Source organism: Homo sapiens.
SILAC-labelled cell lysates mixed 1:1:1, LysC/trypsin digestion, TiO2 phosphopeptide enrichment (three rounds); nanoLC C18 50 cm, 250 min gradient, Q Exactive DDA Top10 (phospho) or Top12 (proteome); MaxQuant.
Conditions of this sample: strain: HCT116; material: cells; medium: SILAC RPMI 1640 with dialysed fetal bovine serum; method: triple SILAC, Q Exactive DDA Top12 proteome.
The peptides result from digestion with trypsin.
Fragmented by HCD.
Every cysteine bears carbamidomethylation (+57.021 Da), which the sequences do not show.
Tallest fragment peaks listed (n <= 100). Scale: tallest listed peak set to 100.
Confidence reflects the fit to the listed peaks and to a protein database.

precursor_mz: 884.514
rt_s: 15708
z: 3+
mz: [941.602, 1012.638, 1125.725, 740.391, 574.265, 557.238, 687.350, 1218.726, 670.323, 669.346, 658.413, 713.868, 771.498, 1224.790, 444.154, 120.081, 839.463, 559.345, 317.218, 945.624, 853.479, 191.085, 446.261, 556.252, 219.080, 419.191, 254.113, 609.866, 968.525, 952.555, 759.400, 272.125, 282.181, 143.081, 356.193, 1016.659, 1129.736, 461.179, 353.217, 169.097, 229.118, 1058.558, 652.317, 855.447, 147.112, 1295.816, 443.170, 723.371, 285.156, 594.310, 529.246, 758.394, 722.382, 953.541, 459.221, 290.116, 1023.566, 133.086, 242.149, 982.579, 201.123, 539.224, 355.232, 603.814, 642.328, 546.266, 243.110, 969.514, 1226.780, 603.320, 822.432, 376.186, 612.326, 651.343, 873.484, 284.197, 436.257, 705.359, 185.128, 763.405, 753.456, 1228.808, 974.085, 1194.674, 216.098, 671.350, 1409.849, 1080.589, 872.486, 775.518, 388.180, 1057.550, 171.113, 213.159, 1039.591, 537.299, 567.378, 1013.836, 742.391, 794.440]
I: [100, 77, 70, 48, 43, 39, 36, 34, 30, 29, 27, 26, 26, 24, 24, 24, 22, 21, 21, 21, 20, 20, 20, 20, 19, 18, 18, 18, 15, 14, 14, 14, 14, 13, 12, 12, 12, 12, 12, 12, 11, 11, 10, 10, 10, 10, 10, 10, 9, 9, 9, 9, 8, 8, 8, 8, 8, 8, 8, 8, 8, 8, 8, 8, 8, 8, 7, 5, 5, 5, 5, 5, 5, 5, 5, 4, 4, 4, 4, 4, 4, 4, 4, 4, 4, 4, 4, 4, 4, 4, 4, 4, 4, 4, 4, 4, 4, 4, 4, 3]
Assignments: [(147.112, "y1"), (317.218, "y3"), (446.261, "y4"), (559.345, "y5"), (658.413, "y6"), (771.498, "y7"), (941.602, "y9"), (1012.638, "y10"), (1125.725, "y11"), (1224.790, "y12"), (1295.816, "y13"), (219.080, "b2"), (290.116, "b3"), (461.179, "b5"), (574.265, "b6"), (687.350, "b7"), (855.447, "b9"), (968.525, "b10"), (974.085, "y20-NH3++"), (443.170, "b5-H2O"), (444.154, "b5-NH3"), (556.252, "b6-H2O"), (557.238, "b6-NH3"), (669.346, "b7-H2O"), (670.323, "b7-NH3"), (191.085, "a2"), (546.266, "a6"), (169.097, "internal PA"), (171.113, "internal AV"), (185.128, "internal AI"), (213.159, "internal VI"), (216.098, "internal TN"), (242.149, "internal IAG"), (243.110, "internal AGN"), (282.181, "internal IPA"), (284.197, "internal AVI"), (285.156, "internal GNI"), (353.217, "internal PAIA"), (355.232, "internal AVIA"), (356.193, "internal AGNI"), (388.180, "internal ATTN")]
Possible identities:
1. SMAGNIIPAIATTNAVIAGLIVLEGLK picked at isotope +1	fairly confident, 90%
Formula: C119H208N30O35S | Bond coverage: 18 of 26 | Protein: SUMO-activating enzyme subunit 2 (UBA2, Q9UBT2) | Residues: 378-404 | Protein's organism: Homo sapiens | Neutral mass: 2650.520 Da (M+1 peak)